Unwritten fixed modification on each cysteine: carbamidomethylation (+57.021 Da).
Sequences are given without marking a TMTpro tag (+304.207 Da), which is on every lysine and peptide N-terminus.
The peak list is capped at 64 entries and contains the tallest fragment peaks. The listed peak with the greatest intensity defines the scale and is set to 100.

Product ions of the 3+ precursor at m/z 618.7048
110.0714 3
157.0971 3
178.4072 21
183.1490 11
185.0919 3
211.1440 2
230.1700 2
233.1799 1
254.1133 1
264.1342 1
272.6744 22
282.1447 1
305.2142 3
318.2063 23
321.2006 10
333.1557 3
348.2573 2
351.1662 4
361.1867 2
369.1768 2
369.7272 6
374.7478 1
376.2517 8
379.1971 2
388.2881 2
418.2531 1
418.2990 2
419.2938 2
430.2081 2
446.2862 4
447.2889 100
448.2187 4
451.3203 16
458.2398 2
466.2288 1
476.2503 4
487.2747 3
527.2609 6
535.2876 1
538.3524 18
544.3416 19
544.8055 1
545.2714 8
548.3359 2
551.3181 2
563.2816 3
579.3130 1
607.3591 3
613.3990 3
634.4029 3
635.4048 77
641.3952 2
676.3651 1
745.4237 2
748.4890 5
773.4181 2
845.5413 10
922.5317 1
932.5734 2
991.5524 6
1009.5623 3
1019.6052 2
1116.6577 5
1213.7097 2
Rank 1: AAPPPPSSPLPSK
Est. probability: 99%
PTMs: only the fixed ones; Formula: C73[13C]14H142N16[15N]4O23; Monoisotopic mass: 1853.0908 Da; Share of listed intensity explained: 74%; Bond coverage: 12 of 12; Protein match: Ubiquitin-associated protein 2-like (UBAP2L, Q14157); Location: 447-459; Taxon: Homo sapiens; Order not shown by the fragments: none
Fragment ions: y1 at 451.3203 | y2 at 538.3524 | y3 at 635.4048 | y3 2+ at 318.2063 | y4 at 748.4890 | y4 2+ at 374.7478 | y5 at 845.5413 | y6 at 932.5734 | y7 at 1019.6052 | y8 at 1116.6577 | y9 at 1213.7097 | y9 2+ at 607.3591 | b1 at 376.2517 | b2 at 447.2889 | b3 at 544.3416 | b4 at 641.3952 | b7 at 922.5317 | b8 at 1009.5623 | b8-H2O at 991.5524 | a1 at 348.2573 | a2 at 419.2938 | a4 at 613.3990 | int(PS-CO) at 157.0971 | int(PL-CO) at 183.1490 | int(PS) at 185.0919 | int(PL) at 211.1440 | int(PPS-H2O) at 264.1342 | int(PPS) at 282.1447 | int(PPSS) at 369.1768 | int(PPPS) at 379.1971 | int(PPPSS) at 466.2288 | int(PPPPS) at 476.2503 | int(PPPPSS) at 563.2816 | int(PPSSPL) at 579.3130 | tag ion at 305.2142

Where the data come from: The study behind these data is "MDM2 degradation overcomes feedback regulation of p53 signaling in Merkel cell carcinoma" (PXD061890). The sample derives from Homo sapiens. The study tests whether degrading MDM2 (KTX-049, KT-253) activates p53 more potently than inhibiting it (DS-3032) in Merkel cell carcinoma. In this dataset, virus-positive MCC cell lines MKL-1 and WaGa were treated in triplicate with DMSO, KTX-049 or DS-3032 for 1 or 24 h. Their proteomes were profiled by TMT multiplexing, with each run being one fraction of a cell-line plex. Protease: trypsin. Data were collected with HCD fragmentation on Orbitrap Fusion Lumos.